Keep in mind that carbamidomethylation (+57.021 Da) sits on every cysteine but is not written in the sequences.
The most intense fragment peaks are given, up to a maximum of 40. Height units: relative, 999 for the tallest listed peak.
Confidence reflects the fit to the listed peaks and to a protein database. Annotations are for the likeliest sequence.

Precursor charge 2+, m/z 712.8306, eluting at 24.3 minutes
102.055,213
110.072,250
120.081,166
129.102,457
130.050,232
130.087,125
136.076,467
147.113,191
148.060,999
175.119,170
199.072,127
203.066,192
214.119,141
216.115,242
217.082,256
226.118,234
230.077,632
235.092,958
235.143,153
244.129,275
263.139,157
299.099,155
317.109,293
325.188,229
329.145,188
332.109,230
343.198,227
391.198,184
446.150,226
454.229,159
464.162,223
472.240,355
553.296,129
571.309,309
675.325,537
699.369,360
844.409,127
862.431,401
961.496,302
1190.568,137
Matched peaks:
148.060  y1
235.092  y2
230.077  int. ND
136.076  Imm-Y
862.431  b7
699.369  b6
472.240  b4
571.309  b5
961.496  b8
317.109  int. NDS
244.129  b2
217.082  y2-H2O
226.118  b2-H2O
130.050  y1-H2O
332.109  y3-H2O
325.188  b3-H2O
343.198  b3
446.150  y4-H2O
464.162  y4
102.055  Imm-E
203.066  int. DS
329.145  int. VND
391.198  int. VQY
454.229  b4-H2O
263.139  int. YV
299.099  int. NDS-H2O
235.143  int. YV-CO
214.119  int. VN
1190.568  b10
553.296  b5-H2O
Putative IDs:
1. DKVEVQYVNDSE - near certain
Modified residues: none; Chemical formula: C60H93N15O25; Monoisotopic mass: 1423.6467 Da; Error: -0.0 ppm; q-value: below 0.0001

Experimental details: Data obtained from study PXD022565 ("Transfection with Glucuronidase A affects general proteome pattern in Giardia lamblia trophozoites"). Material from Giardia duodenalis assemblage B was analysed. Experimental condition: strain: WBC6; material: trophozoites; genotype: wild type (untransfected); medium: modified TYI-S-33. Proteolytic enzyme: trypsin. Spectra from Q Exactive HF, fragmentation method HCD.